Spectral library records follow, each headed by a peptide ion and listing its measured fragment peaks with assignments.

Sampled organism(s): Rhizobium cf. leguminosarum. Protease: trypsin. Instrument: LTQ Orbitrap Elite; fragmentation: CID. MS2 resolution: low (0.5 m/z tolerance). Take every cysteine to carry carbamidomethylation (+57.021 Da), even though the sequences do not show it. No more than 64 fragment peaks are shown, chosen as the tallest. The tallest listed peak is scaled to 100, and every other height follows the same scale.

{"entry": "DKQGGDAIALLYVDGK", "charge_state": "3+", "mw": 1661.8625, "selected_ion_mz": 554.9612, "msms": {"541.67": [100.0, "b11^2+"],"581.18": [86.2, "y5"],"485.04": [55.2, "b10^2+"],"694.26": [45.4, "y6"],"623.16": [31.4, "b12^2+"],"428.51": [25.4, "b9^2+"],"672.87": [22.2, "b13^2+"],"856.34": [22.1, "b9"],"418.02": [22.1, "y4"],"807.34": [21.2, "y7"],"677.29": [19.1, "y6-NH3"],"730.79": [17.9, "b14^2+"],"582.16": [17.6, "y5 13C"],"533.22": 17.2,"878.39": [16.5, "y8"],"724.21": 15.7,"785.22": [15.1, "b8"],"623.67": 15.1,"731.26": 14.9,"532.59": 14.5,"895.31": 14.4,"731.62": 13.5,"730.35": 13.1,"393.13": [12.9, "b8^2+"],"404.08": 12.6,"319.06": [11.3, "y3"],"676.33": 11.1,"672.19": [10.9, "b7"],"476.60": 10.7,"667.61": 10.5,"695.21": [10.0, "y6 13C"],"545.67": 9.0,"420.07": 8.8,"563.05": 8.4,"404.52": 8.3,"528.23": 8.2,"603.18": 8.0,"537.03": 7.7,"726.22": 7.5,"857.34": [7.0, "b9 13C"],"484.01": 7.0,"439.74": [6.9, "y8^2+"],"824.20": 6.9,"429.09": [6.9, "b4"],"969.37": [6.8, "b10"],"347.51": 6.6,"724.69": 6.5,"431.03": 6.5,"486.15": 6.4,"602.62": 6.4,"384.26": 6.0,"622.11": 5.7,"657.66": 5.7,"471.09": 5.6,"546.09": 5.6,"775.14": 5.5,"545.10": 5.5,"476.16": [5.5, "b10-H2O^2+"],"658.05": 5.4,"440.17": 5.3,"432.08": 5.3,"896.28": 5.3,"614.17": 5.2,"657.17": 5.2}}
Match confidence: near certain

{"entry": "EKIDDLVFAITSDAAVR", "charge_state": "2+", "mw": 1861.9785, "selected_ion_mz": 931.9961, "msms": {"1050.44": [100.0, "y10"],"896.58": 61.0,"903.35": [57.9, "y9"],"896.21": 56.9,"719.19": [56.2, "y7"],"1149.48": [43.7, "y11"],"914.25": 38.9,"832.29": [36.8, "y8"],"913.43": 30.7,"1051.38": [23.5, "y10 13C"],"813.22": [22.8, "b7"],"1031.38": [22.8, "b9"],"618.17": [22.3, "y6"],"890.33": 22.1,"1262.55": [22.1, "y12"],"922.86": [21.5, "p-H2O^2+"],"840.63": 20.4,"1150.37": [20.2, "y11 13C"],"416.01": [20.0, "y4"],"889.28": 19.7,"904.15": [19.3, "y9 13C"],"1144.44": [19.2, "b10"],"1167.80": 18.7,"795.22": [18.5, "b7-H2O or b15^2+"],"967.71": 18.3,"1124.38": 16.4,"1377.55": [16.2, "y13"],"915.22": 16.1,"967.36": 15.5,"900.88": 15.5,"960.22": [15.1, "b8"],"915.74": 14.8,"858.27": 14.4,"888.28": 14.2,"1333.49": 14.1,"1310.62": 13.8,"696.19": [13.6, "b6-H2O"],"1044.42": 13.5,"833.21": [13.3, "y8 13C"],"916.28": 13.2,"1024.82": 13.1,"1052.48": 12.5,"1145.40": [11.8, "b10 13C"],"1088.87": 11.6,"1253.05": 11.6,"1126.39": [11.5, "b10-H2O"],"817.36": 11.4,"1167.40": 11.1,"1493.58": 11.0,"835.21": 11.0,"1165.54": 10.9,"746.19": 10.9,"1332.42": [10.8, "b12"],"1605.71": [10.8, "y15"],"1152.95": 10.8,"834.55": 10.8,"887.37": 10.7,"1252.31": 10.7,"819.18": 10.7,"834.84": 10.6,"1159.85": 10.5,"720.18": [10.4, "y7 13C"],"1245.57": [10.4, "b11"],"922.20": 10.4}}
Match confidence: near certain